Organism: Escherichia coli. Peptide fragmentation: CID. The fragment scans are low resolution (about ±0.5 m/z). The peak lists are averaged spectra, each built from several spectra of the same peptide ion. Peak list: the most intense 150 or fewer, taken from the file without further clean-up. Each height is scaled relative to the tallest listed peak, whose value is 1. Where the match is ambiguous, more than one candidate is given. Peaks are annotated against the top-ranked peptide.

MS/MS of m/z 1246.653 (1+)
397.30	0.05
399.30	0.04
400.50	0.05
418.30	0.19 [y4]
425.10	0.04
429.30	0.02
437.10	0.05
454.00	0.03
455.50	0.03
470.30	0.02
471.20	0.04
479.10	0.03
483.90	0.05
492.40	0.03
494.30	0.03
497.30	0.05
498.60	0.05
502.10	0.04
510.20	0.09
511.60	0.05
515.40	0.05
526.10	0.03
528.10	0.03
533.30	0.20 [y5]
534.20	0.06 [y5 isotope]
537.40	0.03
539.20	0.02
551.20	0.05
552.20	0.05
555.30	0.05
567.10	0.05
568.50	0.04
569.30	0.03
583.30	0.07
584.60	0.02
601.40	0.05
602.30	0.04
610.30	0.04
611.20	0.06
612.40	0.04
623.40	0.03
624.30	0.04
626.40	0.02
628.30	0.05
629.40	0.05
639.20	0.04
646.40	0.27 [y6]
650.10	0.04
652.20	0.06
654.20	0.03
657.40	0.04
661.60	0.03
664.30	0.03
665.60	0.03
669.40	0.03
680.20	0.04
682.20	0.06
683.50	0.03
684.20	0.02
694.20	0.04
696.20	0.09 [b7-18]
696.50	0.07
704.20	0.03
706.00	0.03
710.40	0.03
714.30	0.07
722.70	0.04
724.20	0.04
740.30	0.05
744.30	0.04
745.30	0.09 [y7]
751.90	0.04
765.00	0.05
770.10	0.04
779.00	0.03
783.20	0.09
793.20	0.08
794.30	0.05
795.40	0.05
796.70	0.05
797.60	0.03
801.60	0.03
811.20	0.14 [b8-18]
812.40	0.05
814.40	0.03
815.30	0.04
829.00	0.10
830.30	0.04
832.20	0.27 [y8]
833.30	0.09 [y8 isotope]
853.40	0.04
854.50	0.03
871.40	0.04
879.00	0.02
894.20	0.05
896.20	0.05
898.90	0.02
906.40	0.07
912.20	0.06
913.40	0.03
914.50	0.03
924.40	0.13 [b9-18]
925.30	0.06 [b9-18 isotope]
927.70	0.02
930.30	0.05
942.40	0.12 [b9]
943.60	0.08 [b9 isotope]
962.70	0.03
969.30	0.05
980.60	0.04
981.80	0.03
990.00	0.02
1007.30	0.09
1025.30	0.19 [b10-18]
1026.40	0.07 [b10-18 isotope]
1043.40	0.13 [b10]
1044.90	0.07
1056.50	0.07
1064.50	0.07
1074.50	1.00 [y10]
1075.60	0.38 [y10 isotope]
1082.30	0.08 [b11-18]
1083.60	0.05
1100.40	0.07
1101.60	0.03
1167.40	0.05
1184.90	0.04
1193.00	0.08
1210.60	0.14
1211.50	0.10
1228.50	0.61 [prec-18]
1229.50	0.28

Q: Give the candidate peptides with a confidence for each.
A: GDLESVLDLTGK 0.99

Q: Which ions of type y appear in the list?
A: y4, y5, y6, y7, y8 and y10.

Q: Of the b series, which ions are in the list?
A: b9 and b10.